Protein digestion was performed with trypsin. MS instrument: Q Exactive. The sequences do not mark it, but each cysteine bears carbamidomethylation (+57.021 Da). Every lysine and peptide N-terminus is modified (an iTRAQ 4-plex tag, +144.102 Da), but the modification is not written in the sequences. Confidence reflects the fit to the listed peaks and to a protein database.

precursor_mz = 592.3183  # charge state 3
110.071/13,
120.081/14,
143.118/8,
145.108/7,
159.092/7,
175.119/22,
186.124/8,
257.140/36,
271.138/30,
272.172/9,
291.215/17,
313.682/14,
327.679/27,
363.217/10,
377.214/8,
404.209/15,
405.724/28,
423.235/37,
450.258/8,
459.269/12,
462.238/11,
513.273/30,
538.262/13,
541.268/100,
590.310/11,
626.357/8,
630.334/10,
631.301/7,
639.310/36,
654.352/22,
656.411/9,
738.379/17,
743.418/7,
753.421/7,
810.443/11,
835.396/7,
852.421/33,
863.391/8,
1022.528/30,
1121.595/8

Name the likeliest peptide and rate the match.
1. VCHLVGINVTDFTR (prob. 99%)

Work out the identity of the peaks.
175.119 -> y1, 423.235 -> y3, 538.262 -> y4, 639.310 -> y5, 738.379 -> y6, 852.421 -> y7, 1022.528 -> y9, 1121.595 -> y10, 404.209 -> b2, 541.268 -> b3, 271.138 -> b3++, 654.352 -> b4, 327.679 -> b4++, 753.421 -> b5, 377.214 -> b5++, 810.443 -> b6, 405.724 -> b6++, 835.396 -> y7-NH3, 513.273 -> a3, 626.357 -> a4, 110.071 -> imm H, 120.081 -> imm F, 145.108 -> whole tag